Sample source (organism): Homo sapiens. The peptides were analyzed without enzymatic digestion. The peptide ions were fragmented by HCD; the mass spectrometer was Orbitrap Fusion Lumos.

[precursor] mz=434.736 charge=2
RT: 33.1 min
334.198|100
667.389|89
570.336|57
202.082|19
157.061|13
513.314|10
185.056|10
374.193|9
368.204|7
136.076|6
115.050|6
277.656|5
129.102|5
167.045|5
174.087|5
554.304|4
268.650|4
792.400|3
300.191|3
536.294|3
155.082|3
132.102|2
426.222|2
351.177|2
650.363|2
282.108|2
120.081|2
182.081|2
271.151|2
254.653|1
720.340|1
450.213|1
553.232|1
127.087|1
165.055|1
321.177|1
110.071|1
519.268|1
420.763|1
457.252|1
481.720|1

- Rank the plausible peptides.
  {"SNPGGRPAL": "almost certain, 99%"}

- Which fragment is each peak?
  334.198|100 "y7++"
667.389|89 "y7+"
570.336|57 "y6+"
202.082|19 "b2+"
157.061|13 "unknown"
513.314|10 "y5+"
185.056|10 "b2-NH3+"
374.193|9 "unknown"
368.204|7 "int PGGR"
136.076|6 "unknown"
115.050|6 "int GG"
277.656|5 "unknown"
129.102|5 "unknown"
167.045|5 "unknown"
174.087|5 "a2+"
554.304|4 "unknown"
268.650|4 "unknown"
792.400|3 "unknown"
300.191|3 "y3+"
536.294|3 "int PGGRPA"
155.082|3 "int PG"
132.102|2 "y1+"
426.222|2 "precursor-NH3++"
351.177|2 "unknown"
650.363|2 "y7-NH3+"
282.108|2 "b3-NH3+"
120.081|2 "unknown"
182.081|2 "unknown"
271.151|2 "int GGR"
254.653|1 "unknown"
720.340|1 "b8-NH3+"
450.213|1 "unknown"
553.232|1 "unknown"
127.087|1 "int PG-CO"
165.055|1 "unknown"
321.177|1 "unknown"
110.071|1 "unknown"
519.268|1 "unknown"
420.763|1 "unknown"
457.252|1 "unknown"
481.720|1 "unknown"

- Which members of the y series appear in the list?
  y1, y3, y5, y6 and y7.

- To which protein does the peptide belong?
  Plexin-A1 (PLXNA1, Q9UIW2), residues 465 to 473.

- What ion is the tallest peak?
  m/z 334.198 represents y7++, namely the last 7 residues (PGGRPAL), charge 2+.